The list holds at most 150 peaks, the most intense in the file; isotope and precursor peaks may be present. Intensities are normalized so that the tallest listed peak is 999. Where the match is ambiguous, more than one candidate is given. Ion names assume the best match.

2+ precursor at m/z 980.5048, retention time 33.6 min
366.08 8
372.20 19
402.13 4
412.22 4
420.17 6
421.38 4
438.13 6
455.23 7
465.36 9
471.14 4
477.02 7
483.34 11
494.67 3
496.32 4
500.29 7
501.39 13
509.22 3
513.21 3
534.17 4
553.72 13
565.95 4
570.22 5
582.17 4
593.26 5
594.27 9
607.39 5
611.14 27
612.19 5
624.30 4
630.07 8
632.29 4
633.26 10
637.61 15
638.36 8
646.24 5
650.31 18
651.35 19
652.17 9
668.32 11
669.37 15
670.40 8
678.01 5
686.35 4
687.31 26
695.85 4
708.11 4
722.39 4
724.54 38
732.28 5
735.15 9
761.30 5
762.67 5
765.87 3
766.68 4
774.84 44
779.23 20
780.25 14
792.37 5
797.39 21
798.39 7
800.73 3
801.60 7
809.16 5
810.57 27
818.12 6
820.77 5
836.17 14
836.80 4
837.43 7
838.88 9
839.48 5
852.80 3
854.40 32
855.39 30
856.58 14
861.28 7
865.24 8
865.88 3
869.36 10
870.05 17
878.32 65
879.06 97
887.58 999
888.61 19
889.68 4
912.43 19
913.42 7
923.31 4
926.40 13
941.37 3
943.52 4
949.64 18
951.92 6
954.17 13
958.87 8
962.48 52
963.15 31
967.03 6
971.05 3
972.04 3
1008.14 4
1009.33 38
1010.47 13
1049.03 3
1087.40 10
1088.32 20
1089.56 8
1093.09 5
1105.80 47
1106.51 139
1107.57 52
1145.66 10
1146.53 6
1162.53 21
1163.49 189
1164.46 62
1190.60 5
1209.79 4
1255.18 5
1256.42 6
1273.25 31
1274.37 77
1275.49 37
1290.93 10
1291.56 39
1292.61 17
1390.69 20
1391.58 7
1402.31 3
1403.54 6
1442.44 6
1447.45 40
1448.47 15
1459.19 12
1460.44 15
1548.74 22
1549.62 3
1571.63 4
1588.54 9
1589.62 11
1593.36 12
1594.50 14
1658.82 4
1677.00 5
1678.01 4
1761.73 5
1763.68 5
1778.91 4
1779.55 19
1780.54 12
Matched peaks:
687.31: y6
1009.33: y10
1106.51: y11
1163.49: y12
1291.56: y13
1390.69: y14
724.54: y15 2+
1548.74: y16
774.84: y16 2+
810.57: y17 2+
887.58: y19 2+
797.39: b9
854.40: b10
878.32: y19-H2O 2+
798.39: b9 13C
1010.47: y10 13C
1107.57: y11 13C
1164.46: y12 13C
1292.61: y13 13C
1391.58: y14 13C
1549.62: y16 13C
Top hit: GEPGATGVQGPPGPAGEEGK(+6)R(+6) 0.99
PTMs: a heavy SILAC label on K20 and a heavy SILAC label on R21; Matched intensity: 57%; Backbone bonds with an ion: 10 of 20; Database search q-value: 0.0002; Observed mass: 1958.995 Da; Order not fixed by the main ion series: G1-E2, P3-G4, P12-A15, G16-R21

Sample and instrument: Material from Mus musculus was analysed. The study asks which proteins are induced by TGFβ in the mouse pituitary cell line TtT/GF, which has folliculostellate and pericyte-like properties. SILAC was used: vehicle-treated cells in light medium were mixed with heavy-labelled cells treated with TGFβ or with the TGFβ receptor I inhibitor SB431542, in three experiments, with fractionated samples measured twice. Recorded for this sample: strain: TtT/GF; material: cultured cells; silac mix: vehicle (light) and SB431542 TGFβ receptor I inhibitor (heavy); fraction: fraction 4. The digest was prepared with trypsin. Instrument | LTQ Orbitrap. Fragment m/z values are accurate only to about 0.5.